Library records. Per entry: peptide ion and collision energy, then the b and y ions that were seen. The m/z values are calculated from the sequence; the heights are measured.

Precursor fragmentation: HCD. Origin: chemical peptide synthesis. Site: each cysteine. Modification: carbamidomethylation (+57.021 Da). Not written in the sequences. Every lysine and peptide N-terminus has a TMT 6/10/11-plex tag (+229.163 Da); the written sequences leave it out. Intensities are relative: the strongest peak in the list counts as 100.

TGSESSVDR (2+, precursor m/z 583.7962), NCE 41
175.119 100 y1
290.146 2 y2
331.218 11 b1
388.239 7 b2
475.271 9 b3
563.278 20 y5
604.314 19 b4
691.346 19 b5
692.321 3 y6
778.378 33 b6
779.353 7 y7
836.374 15 y8
877.446 8 b7
992.473 28 b8

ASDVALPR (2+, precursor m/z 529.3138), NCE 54
175.119 35 y1
272.172 28 y2
301.207 13 b1
385.256 3 y3
388.239 6 b2
456.293 3 y4
503.266 100 b3
555.361 11 y5
602.335 23 b4
673.372 8 b5

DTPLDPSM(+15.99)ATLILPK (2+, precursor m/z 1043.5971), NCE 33
345.197 14 b1
376.276 9 y1
446.245 21 b2
473.328 100 y2
586.413 26 y3
656.382 9 b4
699.497 6 y4
771.409 96 b5
812.581 3 y5
820.978 2 y13^2+
913.628 3 y6
955.493 2 b7
984.665 2 y7
1274.614 1 b10
1315.786 8 y10
1387.698 2 b11
1500.782 2 b12
1613.866 2 b13

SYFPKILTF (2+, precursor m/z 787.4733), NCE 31
267.134 4 y2
317.202 13 b1
480.266 22 b2
541.326 27 b5^2+
597.868 57 b6^2+
627.334 36 b3
654.410 100 b7^2+
704.934 64 b8^2+
850.560 4 y5
947.613 62 y6
1094.681 18 y7
1257.745 17 y8

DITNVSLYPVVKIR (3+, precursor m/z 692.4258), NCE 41
175.119 33 y1
288.203 5 y2
345.197 68 b1
372.768 2 y4^2+
458.281 41 b2
470.829 44 y6^2+
552.361 14 y7^2+
559.329 33 b3
608.903 2 y8^2+
645.461 4 y3
652.419 3 y9^2+
673.372 100 b4
701.953 1 y10^2+
744.529 5 y4
758.974 1 y11^2+
772.440 34 b5
809.498 2 y12^2+
843.598 8 y5
859.472 45 b6
940.651 80 y6
951.079 2 b13^2+
972.556 10 b7
1103.714 19 y7
1135.620 5 b8
1216.798 7 y8
1303.830 12 y9
1402.898 2 y10
1516.941 1 y11

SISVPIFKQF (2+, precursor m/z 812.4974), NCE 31
317.202 13 b1
430.286 15 b2
504.808 2 y6^2+
517.318 35 b3
554.342 1 y7^2+
616.387 52 b4
651.403 10 y3
665.929 23 b8^2+
713.440 2 b5
729.958 24 b9^2+
798.471 16 y4
826.524 10 b6
911.555 4 y5
973.592 6 b7
1008.608 100 y6
1107.676 10 y7
1194.708 18 y8
1307.792 8 y9

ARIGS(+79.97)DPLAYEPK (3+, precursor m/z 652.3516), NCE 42
229.158 7 b2^2+
237.168 7 y2^2+
301.207 2 b1
314.211 7 b4^2+
376.276 30 y1
455.223 7 b6^2+
457.308 2 b2
473.328 100 y2
560.292 2 b8^2+
602.371 12 y3
627.414 2 b4
765.434 9 y4
836.472 8 y5
949.556 1 y6
1046.608 6 y7

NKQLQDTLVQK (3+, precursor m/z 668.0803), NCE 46
344.213 26 b1
351.239 22 b2^2+
376.276 53 y1
415.268 44 b3^2+
471.810 18 b4^2+
504.334 53 y2
535.840 19 b5^2+
593.353 100 b6^2+
603.403 34 y3
643.877 19 b7^2+
700.419 4 b8^2+
701.471 9 b2
716.487 12 y4
817.534 13 y5
829.530 15 b3
932.561 6 y6
942.614 7 b4
1060.620 4 y7
1070.672 3 b5
1173.704 2 y8
1185.699 15 b6
1286.747 4 b7

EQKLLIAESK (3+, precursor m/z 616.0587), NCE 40
359.213 28 b1
376.276 89 y1
422.768 40 b3^2+
463.308 45 y2
479.310 74 b4^2+
487.271 12 b2
535.852 100 b5^2+
592.394 37 b6^2+
627.913 17 b7^2+
663.387 66 y4
692.434 14 b8^2+
735.950 13 b9^2+
744.482 18 y9^2+
776.472 55 y5
844.529 53 b3
889.556 27 y6
957.613 12 b4
1002.640 20 y7
1070.697 11 b5
1183.781 9 b6

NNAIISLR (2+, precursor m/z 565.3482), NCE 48
175.119 83 y1
288.203 10 y2
344.213 25 b1
375.235 9 y3
458.256 82 b2
488.319 6 y4
529.293 100 b3
601.403 3 y5
642.377 39 b4
672.440 4 y6
755.461 6 b5
786.483 4 y7
842.493 1 b6

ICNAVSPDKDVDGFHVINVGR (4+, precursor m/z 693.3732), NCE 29
175.119 10 y1
232.140 5 y2
331.209 6 y3
343.254 13 b1
397.735 45 y7^2+
445.252 24 y4
471.269 3 y8^2+
499.780 36 y9^2+
503.285 7 b2
557.294 2 y10^2+
558.336 100 y5
562.316 7 y13^3+
606.828 13 y11^2+
617.328 38 b3
633.009 11 y15^3+
657.404 85 y6
662.020 6 y16^3+
688.365 60 b4
705.363 36 b15^3+
722.405 5 b9^2+
738.386 13 b16^3+
776.080 5 b17^3+
779.919 26 b10^2+
787.433 22 b5
794.463 24 y7
829.453 8 b11^2+
842.970 6 y13^2+
874.465 20 b6
886.966 69 b12^2+
900.484 6 y14^2+
915.477 43 b13^2+
941.532 4 y8
949.010 30 y15^2+
989.011 77 b14^2+
992.526 37 y16^2+
998.553 14 y9
1042.060 10 y17^2+
1057.541 4 b15^2+
1086.545 15 b8
1113.580 6 y10
1212.648 6 y11

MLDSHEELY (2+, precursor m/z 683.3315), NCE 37
182.081 6 y1
295.165 4 y2
361.211 7 b1
407.210 50 b5^2+
471.731 68 b6^2+
474.295 6 b2
536.253 45 b7^2+
589.322 68 b3
592.795 3 b8^2+
676.354 100 b4
813.413 14 b5
942.455 6 b6
1071.498 2 b7

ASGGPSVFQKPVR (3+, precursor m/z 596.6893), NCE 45
175.119 67 y1
274.187 2 y2
301.207 30 b1
364.753 3 y4^2+
371.240 37 y3
388.239 18 b2
428.782 2 y5^2+
445.261 25 b3
502.282 100 b4
551.850 2 y7^2+
599.335 5 b5
643.893 8 y9^2+
672.404 3 y10^2+
686.367 52 b6
700.914 3 y11^2+
709.414 5 b10^2+
728.498 7 y4
744.430 6 y12^2+
785.435 25 b7
856.557 11 y5
932.504 11 b8
1003.625 18 y6
1060.562 10 b9
1102.693 4 y7
1286.778 4 y9

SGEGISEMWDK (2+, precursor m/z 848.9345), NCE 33
317.202 15 b1
374.224 10 b2
376.276 100 y1
491.303 18 y2
503.266 28 b3
560.288 21 b4
673.372 25 b5
677.382 21 y3
760.404 11 b6
808.422 20 y4
889.446 30 b7
937.465 10 y5
1020.487 20 b8
1024.497 28 y6
1194.603 20 y8
1206.566 10 b9
1321.593 48 b10
1323.645 3 y9
1380.667 15 y10